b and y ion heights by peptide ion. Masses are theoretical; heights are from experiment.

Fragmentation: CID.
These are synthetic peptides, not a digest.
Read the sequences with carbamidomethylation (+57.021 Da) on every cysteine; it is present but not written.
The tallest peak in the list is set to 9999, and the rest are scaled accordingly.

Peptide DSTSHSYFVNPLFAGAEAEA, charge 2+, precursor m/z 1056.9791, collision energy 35
391.146 -- 126 (b4)
419.177 -- 307 (y4)
490.214 -- 249 (y5)
528.205 -- 241 (b5)
547.236 -- 867 (y6)
569.744 -- 391 (b10²⁺)
615.237 -- 295 (b6)
618.270 -- 1094 (b11²⁺)
618.273 -- 1094 (y7)
748.346 -- 851 (b13²⁺)
765.341 -- 1594 (y8)
778.300 -- 944 (b7)
812.376 -- 846 (b15²⁺)
847.894 -- 1039 (b16²⁺)
878.425 -- 906 (y9)
905.426 -- 668 (y17²⁺)
912.415 -- 2365 (b17²⁺)
925.369 -- 2441 (b8)
947.934 -- 3315 (b18²⁺)
955.950 -- 2605 (y18²⁺)
975.478 -- 6572 (y10)
999.466 -- 2815 (y19²⁺)
1012.455 -- 9999 (b19²⁺)
1024.437 -- 8232 (b9)
1089.521 -- 2614 (y11)
1138.480 -- 5898 (b10)
1188.589 -- 480 (y12)
1235.533 -- 69 (b11)
1335.658 -- 1142 (y13)
1348.617 -- 2639 (b12)
1495.685 -- 3767 (b13)
1498.721 -- 225 (y14)
1566.722 -- 2489 (b14)
1585.753 -- 123 (y15)
1623.744 -- 511 (b15)
1694.781 -- 961 (b16)
1722.812 -- 24 (y16)
1823.823 -- 257 (b17)
1894.861 -- 21 (b18)

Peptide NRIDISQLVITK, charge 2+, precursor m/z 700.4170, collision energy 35
248.160 -- 2602 (y2)
271.151 -- 574 (b2)
350.193 -- 87 (b6²⁺)
351.231 -- 51 (y6²⁺)
361.245 -- 2920 (y3)
384.235 -- 230 (b3)
414.222 -- 1016 (b7²⁺)
460.313 -- 1416 (y4)
470.764 -- 3608 (b8²⁺)
499.262 -- 4929 (b4)
508.803 -- 28 (y9²⁺)
520.298 -- 1910 (b9²⁺)
565.345 -- 17 (y10²⁺)
573.397 -- 610 (y5)
576.840 -- 496 (b10²⁺)
612.346 -- 1892 (b5)
627.364 -- 1369 (b11²⁺)
643.396 -- 258 (y11²⁺)
788.488 -- 1109 (y7)
827.437 -- 3523 (b7)
901.572 -- 3257 (y8)
940.521 -- 5371 (b8)
1016.599 -- 672 (y9)
1039.589 -- 9999 (b9)
1129.683 -- 933 (y10)
1152.674 -- 7616 (b10)
1253.721 -- 1904 (b11)

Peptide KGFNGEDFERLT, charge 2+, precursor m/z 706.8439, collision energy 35
233.150 -- 107 (y2)
317.153 -- 18 (b6²⁺)
333.192 -- 578 (b3)
389.251 -- 2075 (y3)
447.235 -- 353 (b4)
448.201 -- 116 (b8²⁺)
455.219 -- 52 (y7²⁺)
504.257 -- 227 (b5)
518.293 -- 1377 (y4)
540.751 -- 145 (y9²⁺)
590.773 -- 7665 (b10²⁺)
614.286 -- 105 (y10²⁺)
633.299 -- 3506 (b6)
642.796 -- 171 (y11²⁺)
647.315 -- 4475 (b11²⁺)
665.362 -- 9999 (y5)
748.326 -- 7397 (b7)
780.389 -- 3891 (y6)
895.394 -- 794 (b8)
909.431 -- 1366 (y7)
966.453 -- 5439 (y8)
1024.437 -- 1671 (b9)
1080.496 -- 3086 (y9)
1180.538 -- 126 (b10)
1227.564 -- 1793 (y10)
1284.585 -- 7133 (y11)
1293.622 -- 15 (b11)

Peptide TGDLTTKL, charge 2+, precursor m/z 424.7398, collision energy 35
132.102 -- 1864 (y1)
159.076 -- 2358 (b2)
260.197 -- 1730 (y2)
274.103 -- 7348 (b3)
288.192 -- 19 (y5²⁺)
345.705 -- 176 (y6²⁺)
359.193 -- 5766 (b7²⁺)
361.245 -- 3274 (y3)
374.216 -- 133 (y7²⁺)
387.187 -- 4314 (b4)
462.292 -- 9999 (y4)
488.235 -- 1904 (b5)
575.376 -- 5493 (y5)
589.283 -- 2208 (b6)
690.403 -- 8036 (y6)
717.378 -- 8720 (b7)
747.425 -- 1992 (y7)

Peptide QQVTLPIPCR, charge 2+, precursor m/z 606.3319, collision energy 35
175.119 -- 77 (y1)
257.124 -- 279 (b2)
321.673 -- 52 (y5²⁺)
335.150 -- 39 (y2)
356.193 -- 292 (b3)
378.215 -- 92 (y6²⁺)
428.739 -- 57 (y7²⁺)
432.202 -- 5224 (y3)
457.241 -- 128 (b4)
478.273 -- 167 (y8²⁺)
542.303 -- 180 (y9²⁺)
545.286 -- 308 (y4)
570.325 -- 1166 (b5)
642.339 -- 9999 (y5)
667.377 -- 85 (b6)
755.423 -- 901 (y6)
780.461 -- 752 (b7)
856.471 -- 1416 (y7)
877.514 -- 29 (b8)
955.539 -- 908 (y8)
1037.545 -- 96 (b9)
1083.598 -- 49 (y9)

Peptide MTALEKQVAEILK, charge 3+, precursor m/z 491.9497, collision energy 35
147.113 -- 58 (y1)
187.144 -- 44 (y3²⁺)
233.095 -- 1044 (b2)
251.665 -- 7 (y4²⁺)
260.197 -- 100 (y2)
287.184 -- 117 (y5²⁺)
304.133 -- 162 (b3)
336.718 -- 166 (y6²⁺)
337.681 -- 105 (b6²⁺)
373.281 -- 340 (y3)
400.747 -- 248 (y7²⁺)
401.710 -- 370 (b7²⁺)
417.217 -- 310 (b4)
451.244 -- 334 (b8²⁺)
464.795 -- 499 (y8²⁺)
502.324 -- 428 (y4)
529.316 -- 470 (y9²⁺)
546.259 -- 267 (b5)
551.284 -- 85 (b10²⁺)
573.361 -- 1753 (y5)
585.858 -- 1506 (y10²⁺)
607.826 -- 169 (b11²⁺)
621.377 -- 9999 (y11²⁺)
664.368 -- 464 (b12²⁺)
671.901 -- 8471 (y12²⁺)
672.429 -- 8471 (y6)
674.354 -- 423 (b6)
800.488 -- 184 (y7)
802.413 -- 303 (b7)
901.481 -- 56 (b8)
928.583 -- 22 (y8)
972.518 -- 12 (b9)
1057.625 -- 15 (y9)
1101.561 -- 32 (b10)
1170.709 -- 9 (y10)
1214.645 -- 24 (b11)

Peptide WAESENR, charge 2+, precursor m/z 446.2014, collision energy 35
175.119 -- 2398 (y1)
253.122 -- 179 (y4²⁺)
258.124 -- 4059 (b2)
289.162 -- 1914 (y2)
317.643 -- 511 (y5²⁺)
353.162 -- 758 (y6²⁺)
387.166 -- 2119 (b3)
418.204 -- 3547 (y3)
474.198 -- 383 (b4)
505.237 -- 2615 (y4)
603.241 -- 683 (b5)
634.279 -- 9999 (y5)
705.316 -- 1585 (y6)
717.284 -- 1134 (b6)

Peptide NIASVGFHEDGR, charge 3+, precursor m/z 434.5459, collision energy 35
174.087 -- 1 (y3²⁺)
175.119 -- 17 (y1)
228.134 -- 1035 (b2)
232.140 -- 134 (y2)
238.609 -- 1 (y4²⁺)
299.171 -- 132 (b3)
307.138 -- 32 (y5²⁺)
347.167 -- 17 (y3)
380.672 -- 63 (y6²⁺)
386.203 -- 33 (b4)
409.183 -- 503 (y7²⁺)
413.714 -- 40 (b8²⁺)
458.717 -- 132 (y8²⁺)
476.210 -- 26 (y4)
478.235 -- 5 (b9²⁺)
485.272 -- 5 (b5)
502.233 -- 913 (y9²⁺)
535.749 -- 47 (b10²⁺)
537.752 -- 9999 (y10²⁺)
542.293 -- 15 (b6)
564.259 -- 7 (b11²⁺)
594.294 -- 85 (y11²⁺)
613.269 -- 18 (y5)
689.362 -- 1 (b7)
760.337 -- 4 (y6)
817.359 -- 7 (y7)
826.421 -- 2 (b8)
916.427 -- 1 (y8)
955.463 -- 1 (b9)
1003.459 -- 1 (y9)

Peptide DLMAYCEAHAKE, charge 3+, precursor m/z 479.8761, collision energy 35
148.060 -- 817 (y1)
174.100 -- 9 (y3²⁺)
229.118 -- 2040 (b2)
276.155 -- 204 (y2)
278.148 -- 74 (y5²⁺)
347.193 -- 161 (y3)
360.159 -- 832 (b3)
422.685 -- 1070 (y7²⁺)
431.196 -- 574 (b4)
484.251 -- 25 (y4)
504.216 -- 2494 (y8²⁺)
539.735 -- 7548 (y9²⁺)
546.218 -- 129 (b9²⁺)
555.289 -- 105 (y5)
594.259 -- 114 (b5)
605.255 -- 9999 (y10²⁺)
645.784 -- 666 (b11²⁺)
661.797 -- 99 (y11²⁺)
684.331 -- 206 (y6)
754.290 -- 134 (b6)
844.362 -- 97 (y7)
883.332 -- 11 (b7)
954.370 -- 3 (b8)
1007.425 -- 24 (y8)
1162.466 -- 4 (b10)

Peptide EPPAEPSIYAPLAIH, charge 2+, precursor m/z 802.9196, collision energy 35
227.103 -- 7 (b2)
269.161 -- 43 (y2)
324.155 -- 9 (b3)
340.198 -- 52 (y3)
395.193 -- 187 (b4)
449.263 -- 2 (y8²⁺)
453.282 -- 27 (y4)
524.235 -- 215 (b5)
541.306 -- 296 (y10²⁺)
550.335 -- 1158 (y5)
605.827 -- 86 (y11²⁺)
621.288 -- 853 (b6)
621.372 -- 853 (y6)
641.346 -- 2 (y12²⁺)
689.872 -- 1350 (y13²⁺)
708.320 -- 11 (b7)
738.398 -- 178 (y14²⁺)
784.435 -- 1897 (y7)
821.404 -- 131 (b8)
897.519 -- 259 (y8)
984.467 -- 197 (b9)
984.551 -- 197 (y9)
1055.504 -- 153 (b10)
1081.604 -- 9999 (y10)
1152.557 -- 1 (b11)
1210.647 -- 216 (y11)
1265.641 -- 23 (b12)
1281.684 -- 60 (y12)
1336.678 -- 41 (b13)
1378.737 -- 219 (y13)
1449.762 -- 207 (b14)

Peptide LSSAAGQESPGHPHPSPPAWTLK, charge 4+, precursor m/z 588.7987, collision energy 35
201.123 -- 1027 (b2)
260.197 -- 45 (y2)
288.155 -- 36 (b3)
358.211 -- 53 (y6²⁺)
359.193 -- 137 (b4)
361.245 -- 8 (y3)
406.737 -- 1240 (y7²⁺)
410.893 -- 30 (y11³⁺)
430.230 -- 366 (b5)
450.253 -- 44 (y8²⁺)
452.881 -- 45 (b14³⁺)
456.579 -- 76 (y12³⁺)
475.586 -- 76 (y13³⁺)
485.232 -- 8 (b15³⁺)
487.251 -- 36 (b6)
498.779 -- 1321 (y9²⁺)
507.937 -- 481 (y14³⁺)
514.243 -- 171 (b16³⁺)
536.948 -- 1412 (y15³⁺)
546.594 -- 31 (b17³⁺)
561.762 -- 131 (b12²⁺)
567.309 -- 124 (y10²⁺)
579.962 -- 9999 (y16³⁺)
615.835 -- 362 (y11²⁺)
618.361 -- 45 (y5)
622.648 -- 235 (y17³⁺)
641.655 -- 4804 (y18³⁺)
664.650 -- 53 (b20³⁺)
678.818 -- 582 (b14²⁺)
684.365 -- 43 (y12²⁺)
698.333 -- 4 (b21³⁺)
727.345 -- 79 (b15²⁺)
736.027 -- 190 (b22³⁺)
761.402 -- 1387 (y14²⁺)
770.861 -- 537 (b16²⁺)
804.918 -- 480 (y15²⁺)
812.466 -- 337 (y7)
819.387 -- 5 (b17²⁺)
831.384 -- 57 (b9)
869.439 -- 392 (y16²⁺)
899.499 -- 30 (y8)
903.432 -- 22 (b19²⁺)
928.437 -- 9 (b10)
961.979 -- 96 (y18²⁺)
996.472 -- 65 (b20²⁺)
996.551 -- 65 (y9)
1133.610 -- 14 (y10)
1230.663 -- 7 (y11)

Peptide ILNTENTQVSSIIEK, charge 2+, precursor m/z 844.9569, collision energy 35
276.155 -- 783 (y2)
341.218 -- 720 (b3)
389.239 -- 3073 (y3)
442.266 -- 699 (b4)
452.261 -- 37 (y8²⁺)
502.324 -- 1103 (y4)
571.309 -- 1597 (b5)
589.356 -- 2556 (y5)
624.328 -- 188 (y11²⁺)
674.851 -- 372 (y12²⁺)
676.388 -- 9999 (y6)
685.352 -- 865 (b6)
731.873 -- 3925 (y13²⁺)
775.456 -- 4853 (y7)
786.399 -- 699 (b7)
788.415 -- 1395 (y14²⁺)
903.515 -- 3513 (y8)
914.458 -- 814 (b8)
1004.562 -- 3764 (y9)
1013.526 -- 2176 (b9)
1100.558 -- 1642 (b10)
1118.605 -- 8700 (y10)
1187.590 -- 439 (b11)
1247.648 -- 3440 (y11)
1300.674 -- 967 (b12)
1348.695 -- 2673 (y12)
1413.758 -- 956 (b13)
1462.738 -- 1725 (y13)
1542.801 -- 536 (b14)
1575.822 -- 13 (y14)